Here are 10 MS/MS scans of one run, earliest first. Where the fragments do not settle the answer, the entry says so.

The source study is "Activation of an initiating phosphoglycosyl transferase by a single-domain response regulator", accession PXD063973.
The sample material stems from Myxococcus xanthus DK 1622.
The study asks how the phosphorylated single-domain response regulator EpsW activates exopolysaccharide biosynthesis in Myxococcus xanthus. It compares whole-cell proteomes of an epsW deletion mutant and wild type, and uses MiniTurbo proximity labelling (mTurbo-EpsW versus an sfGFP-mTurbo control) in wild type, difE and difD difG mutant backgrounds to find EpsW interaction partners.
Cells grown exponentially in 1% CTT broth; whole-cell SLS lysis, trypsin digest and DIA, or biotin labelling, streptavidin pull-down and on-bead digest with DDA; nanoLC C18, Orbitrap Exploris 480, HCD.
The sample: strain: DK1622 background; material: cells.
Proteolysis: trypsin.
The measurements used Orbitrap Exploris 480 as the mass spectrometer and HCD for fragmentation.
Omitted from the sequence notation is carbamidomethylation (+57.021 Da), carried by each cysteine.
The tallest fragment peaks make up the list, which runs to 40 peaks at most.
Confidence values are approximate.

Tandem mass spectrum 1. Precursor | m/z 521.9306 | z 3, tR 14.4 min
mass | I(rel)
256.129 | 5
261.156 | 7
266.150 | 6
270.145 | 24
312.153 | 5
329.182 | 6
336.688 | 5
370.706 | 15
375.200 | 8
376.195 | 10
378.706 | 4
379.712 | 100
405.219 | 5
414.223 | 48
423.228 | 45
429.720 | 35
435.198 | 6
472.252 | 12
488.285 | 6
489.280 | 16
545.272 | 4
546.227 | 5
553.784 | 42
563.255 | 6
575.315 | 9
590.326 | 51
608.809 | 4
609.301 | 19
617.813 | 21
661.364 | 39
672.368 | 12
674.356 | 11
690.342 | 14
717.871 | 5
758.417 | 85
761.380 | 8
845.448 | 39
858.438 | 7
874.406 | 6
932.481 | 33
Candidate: ESLQYRDPSINNK
Estimated probability: 99%
Calculated monoisotopic mass: 1562.7689 Da | Intensity explained: 24% | Bonds covered: 10 of 12 | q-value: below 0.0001 | Observed mass: 1562.770 Da
Explained peaks: 261.156 = y2 | 312.153 = b3-H2O | 329.182 = SLQ internal | 336.688 = y6^2 | 375.200 = y3 | 435.198 = YRD internal | 472.252 = y8^2 | 488.285 = y4 | 545.272 = y9-NH3^2 | 553.784 = y9^2 | 563.255 = QYRD internal | 575.315 = y5 | 608.809 = y10-H2O^2 | 609.301 = y10-NH3^2 | 617.813 = y10^2 | 672.368 = y6 | 674.356 = y11^2 | 717.871 = y12^2 | 874.406 = b7-H2O

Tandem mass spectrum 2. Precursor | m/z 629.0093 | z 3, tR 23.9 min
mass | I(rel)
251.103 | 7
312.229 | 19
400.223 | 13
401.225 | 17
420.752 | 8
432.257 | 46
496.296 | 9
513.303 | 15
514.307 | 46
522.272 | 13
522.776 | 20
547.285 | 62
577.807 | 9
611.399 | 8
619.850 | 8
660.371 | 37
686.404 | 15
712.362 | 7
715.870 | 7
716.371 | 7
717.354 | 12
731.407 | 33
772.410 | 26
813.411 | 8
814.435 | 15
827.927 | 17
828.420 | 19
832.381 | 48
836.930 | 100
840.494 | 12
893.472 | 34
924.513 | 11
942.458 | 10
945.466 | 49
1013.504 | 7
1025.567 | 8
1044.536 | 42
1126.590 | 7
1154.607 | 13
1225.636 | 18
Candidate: VLELRPTDTEALDGTVR
Estimated probability: 90%
Calculated monoisotopic mass: 1883.9953 Da | Intensity explained: 52% | Bonds covered: 10 of 16 | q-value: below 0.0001 | Observed mass: 1884.006 Da
Explained peaks: 432.257 = y4 | 547.285 = y5 | 577.807 = b10^2 | 660.371 = y6 | 715.870 = y13^2 | 716.371 = y13^2 isotope | 731.407 = y7 | 772.410 = y14^2 | 827.927 = y15-H2O^2 | 828.420 = y15-NH3^2 | 836.930 = y15^2 | 893.472 = y16^2 | 924.513 = b8 | 1025.567 = b9 | 1154.607 = b10 | 1225.636 = b11

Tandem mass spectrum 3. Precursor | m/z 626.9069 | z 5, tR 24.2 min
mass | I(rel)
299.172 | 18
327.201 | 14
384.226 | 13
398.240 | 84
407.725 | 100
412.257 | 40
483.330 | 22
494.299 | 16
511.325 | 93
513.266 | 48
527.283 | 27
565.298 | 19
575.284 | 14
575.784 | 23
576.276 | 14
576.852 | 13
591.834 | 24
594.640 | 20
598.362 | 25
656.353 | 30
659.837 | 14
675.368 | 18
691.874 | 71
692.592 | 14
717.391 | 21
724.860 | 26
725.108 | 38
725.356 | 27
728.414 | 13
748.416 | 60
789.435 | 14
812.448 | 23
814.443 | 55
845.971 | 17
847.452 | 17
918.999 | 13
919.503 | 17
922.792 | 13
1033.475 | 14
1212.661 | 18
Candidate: AYMEGAHYANGEFIQVHPTSIPGEDKLR
Estimated probability: 60%
Could also be: something unlisted (prob. 40%)
Observed mass: 3129.498 Da
Explained peaks: 407.725 = y7^2 | 675.368 = y12^2 | 717.391 = y6 | 814.443 = y7 | 918.999 = y16^2 | 919.503 = y16^2 isotope | 1212.661 = y11

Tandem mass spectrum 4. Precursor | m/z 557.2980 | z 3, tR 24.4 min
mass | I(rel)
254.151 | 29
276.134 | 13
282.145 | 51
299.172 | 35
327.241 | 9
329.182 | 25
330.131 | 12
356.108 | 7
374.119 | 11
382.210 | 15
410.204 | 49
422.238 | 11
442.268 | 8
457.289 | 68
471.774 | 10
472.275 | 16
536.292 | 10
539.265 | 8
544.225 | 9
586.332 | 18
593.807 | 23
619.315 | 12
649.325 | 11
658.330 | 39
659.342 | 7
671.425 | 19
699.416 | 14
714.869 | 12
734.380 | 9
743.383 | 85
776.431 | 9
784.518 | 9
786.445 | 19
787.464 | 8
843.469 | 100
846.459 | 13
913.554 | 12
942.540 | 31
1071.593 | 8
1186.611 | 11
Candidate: ALGLEDEVGSLEPGKR
Estimated probability: 99%
Calculated monoisotopic mass: 1668.8683 Da | Intensity explained: 57% | Bonds covered: 11 of 15 | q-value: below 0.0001 | Observed mass: 1668.872 Da
Explained peaks: 356.108 = EDE-H2O internal | 374.119 = EDE internal | 422.238 = y8^2 | 457.289 = y4 | 471.774 = y9^2 | 536.292 = y10^2 | 586.332 = y5 | 593.807 = y11^2 | 649.325 = y12-H2O^2 | 658.330 = y12^2 | 699.416 = y6 | 714.869 = y13^2 | 734.380 = y14-H2O^2 | 743.383 = y14^2 | 786.445 = y7 | 843.469 = y8 | 942.540 = y9 | 1186.611 = y11

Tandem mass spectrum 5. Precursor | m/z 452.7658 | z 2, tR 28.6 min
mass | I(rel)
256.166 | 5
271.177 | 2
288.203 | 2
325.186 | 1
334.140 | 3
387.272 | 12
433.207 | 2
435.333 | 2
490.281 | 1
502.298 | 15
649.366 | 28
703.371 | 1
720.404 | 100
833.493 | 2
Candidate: AIAFDVLR
Estimated probability: 99%
Calculated monoisotopic mass: 903.5178 Da | Intensity explained: 98% | Bonds covered: 6 of 7 | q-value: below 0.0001 | Observed mass: 903.517 Da
Explained peaks: 256.166 = b3 | 271.177 = y2-NH3 | 288.203 = y2 | 325.186 = y5^2 | 334.140 = AFD internal | 387.272 = y3 | 433.207 = AFDV internal | 502.298 = y4 | 649.366 = y5 | 703.371 = y6-NH3 | 720.404 = y6 | 833.493 = y7

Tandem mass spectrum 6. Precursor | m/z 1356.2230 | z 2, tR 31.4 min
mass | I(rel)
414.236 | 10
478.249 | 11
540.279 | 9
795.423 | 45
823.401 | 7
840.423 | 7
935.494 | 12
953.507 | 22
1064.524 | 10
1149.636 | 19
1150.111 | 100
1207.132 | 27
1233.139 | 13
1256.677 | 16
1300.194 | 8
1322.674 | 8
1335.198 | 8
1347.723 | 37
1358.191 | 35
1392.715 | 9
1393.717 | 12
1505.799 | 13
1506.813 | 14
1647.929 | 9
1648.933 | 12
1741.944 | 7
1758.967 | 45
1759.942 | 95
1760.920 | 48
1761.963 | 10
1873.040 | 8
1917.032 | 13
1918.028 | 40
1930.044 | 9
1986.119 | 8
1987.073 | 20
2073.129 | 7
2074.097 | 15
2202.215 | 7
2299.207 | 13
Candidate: LSVNPQSGGLPGVLATRPGDFGLTETK
Estimated probability: 90%
Calculated monoisotopic mass: 2710.4290 Da | Intensity explained: 38% | Bonds covered: 9 of 26 | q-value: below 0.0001 | Observed mass: 2710.431 Da
Explained peaks: 414.236 = b4 | 478.249 = y4 | 540.279 = PQSGGL internal | 795.423 = y7 | 823.401 = b9-NH3 | 840.423 = b9 | 935.494 = b10-H2O | 953.507 = b10 | 1064.524 = y10 | 1347.723 = parent-NH3^2 | 1392.715 = y13 | 1393.717 = y13 isotope | 1505.799 = y14 | 1506.813 = y14 isotope | 1647.929 = b17 | 1648.933 = b17 isotope | 1741.944 = y17-NH3 | 1758.967 = y17 | 1917.032 = b20 | 2073.129 = y21

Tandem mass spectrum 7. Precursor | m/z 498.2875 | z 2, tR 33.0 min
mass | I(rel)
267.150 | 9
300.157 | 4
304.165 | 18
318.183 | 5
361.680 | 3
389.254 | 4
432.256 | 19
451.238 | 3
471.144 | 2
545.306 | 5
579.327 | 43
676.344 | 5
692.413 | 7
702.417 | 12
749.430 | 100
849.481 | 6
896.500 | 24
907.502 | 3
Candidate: VFGLFGISR
Estimated probability: 99%
Calculated monoisotopic mass: 994.5600 Da | Intensity explained: 80% | Bonds covered: 5 of 8 | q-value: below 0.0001 | Observed mass: 994.560 Da
Explained peaks: 304.165 = b3 | 318.183 = FGL internal | 432.256 = y4 | 579.327 = y5 | 692.413 = y6 | 749.430 = y7 | 896.500 = y8

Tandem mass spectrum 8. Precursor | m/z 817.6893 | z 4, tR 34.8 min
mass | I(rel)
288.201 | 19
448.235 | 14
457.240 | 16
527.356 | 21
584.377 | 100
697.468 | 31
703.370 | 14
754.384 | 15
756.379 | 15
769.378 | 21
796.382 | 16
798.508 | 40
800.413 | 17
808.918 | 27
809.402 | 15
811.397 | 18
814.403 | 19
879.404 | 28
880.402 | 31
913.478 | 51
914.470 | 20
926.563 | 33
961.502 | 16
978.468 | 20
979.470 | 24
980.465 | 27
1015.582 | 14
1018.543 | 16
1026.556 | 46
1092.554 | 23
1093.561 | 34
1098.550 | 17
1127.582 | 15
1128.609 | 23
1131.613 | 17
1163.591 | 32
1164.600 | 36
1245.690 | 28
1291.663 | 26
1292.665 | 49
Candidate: QIREEGTVITGQNQLQNLGDFGATLGGPILK
Estimated probability: 90%
Calculated monoisotopic mass: 3266.7259 Da | Intensity explained: 42% | Bonds covered: 9 of 30 | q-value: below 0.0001 | Observed mass: 3266.728 Da
Explained peaks: 448.235 = b8-H2O^2 | 457.240 = b8^2 | 527.356 = y5 | 584.377 = y6 | 697.468 = y7 | 769.378 = b14-NH3^2 | 796.382 = b7-H2O | 798.508 = y8 | 814.403 = b7 | 913.478 = b8 | 926.563 = y10 | 1026.556 = b9 | 1245.690 = y13

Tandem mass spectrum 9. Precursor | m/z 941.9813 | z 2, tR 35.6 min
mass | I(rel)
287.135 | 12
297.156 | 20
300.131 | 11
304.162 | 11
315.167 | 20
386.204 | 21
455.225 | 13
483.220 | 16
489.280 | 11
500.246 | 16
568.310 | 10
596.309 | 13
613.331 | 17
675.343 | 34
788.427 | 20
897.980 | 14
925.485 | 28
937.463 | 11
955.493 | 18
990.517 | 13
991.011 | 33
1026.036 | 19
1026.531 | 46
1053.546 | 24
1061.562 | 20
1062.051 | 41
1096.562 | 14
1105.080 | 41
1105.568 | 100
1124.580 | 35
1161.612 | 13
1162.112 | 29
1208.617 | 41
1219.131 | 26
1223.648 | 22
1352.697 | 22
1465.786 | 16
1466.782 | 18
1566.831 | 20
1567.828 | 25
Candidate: LAYNNVGTIEYLLDER
Estimated probability: 60%
Could also be: something unlisted (prob. 40%)
Observed mass: 1881.948 Da
Explained peaks: 287.135 = y2-NH3 | 304.162 = y2 | 596.309 = y10-NH3^2 | 675.343 = b6 | 937.463 = y7 | 1208.617 = y10
Looks chimeric with: VTNANLSAAADNLTLEVAQHLGENTVR, charge 3, m/z 941.15; its peaks: 315.167 = b3 | 386.204 = b4 | 489.280 = y4 | 500.246 = b5 | 613.331 = b6 | 788.427 = y7 | 925.485 = y8 | 1053.546 = y9 | 1124.580 = y10 | 1223.648 = y11 | 1352.697 = y12 | 1566.831 = y14

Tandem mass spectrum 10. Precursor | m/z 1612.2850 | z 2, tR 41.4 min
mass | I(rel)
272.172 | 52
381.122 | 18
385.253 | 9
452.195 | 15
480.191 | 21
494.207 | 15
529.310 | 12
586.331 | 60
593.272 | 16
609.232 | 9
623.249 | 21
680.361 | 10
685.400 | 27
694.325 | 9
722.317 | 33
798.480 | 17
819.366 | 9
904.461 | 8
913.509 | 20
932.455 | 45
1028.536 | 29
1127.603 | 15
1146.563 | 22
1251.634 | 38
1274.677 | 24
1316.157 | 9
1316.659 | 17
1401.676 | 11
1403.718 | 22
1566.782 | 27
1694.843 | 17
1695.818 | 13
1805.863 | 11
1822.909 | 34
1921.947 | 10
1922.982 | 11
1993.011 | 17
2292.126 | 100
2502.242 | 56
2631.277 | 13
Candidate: VCGYIEPLPSDAVQQYEFVDDIVGGSIPR
Estimated probability: 99%
Calculated monoisotopic mass: 3222.5543 Da | Intensity explained: 93% | Bonds covered: 21 of 28 | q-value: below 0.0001 | Observed mass: 3222.555 Da
Explained peaks: 272.172 = y2 | 381.122 = CGY internal | 385.253 = y3 | 452.195 = a4 | 480.191 = b4 | 494.207 = CGYI internal | 529.310 = y5 | 586.331 = y6 | 593.272 = b5 | 685.400 = y7 | 694.325 = a6 | 722.317 = b6 | 798.480 = y8 | 819.366 = b7 | 904.461 = a8 | 913.509 = y9 | 932.455 = b8 | 1028.536 = y10 | 1127.603 = y11 | 1146.563 = y21^2 | 1251.634 = y23^2 | 1274.677 = y12 | 1316.157 = y24^2 | 1316.659 = y24^2 isotope | 1401.676 = b13 | 1403.718 = y13 | 1566.782 = y14 | 1694.843 = y15 | 1805.863 = y16-NH3 | 1822.909 = y16 | 1921.947 = y17 | 1993.011 = y18 | 2292.126 = y21 | 2502.242 = y23 | 2631.277 = y24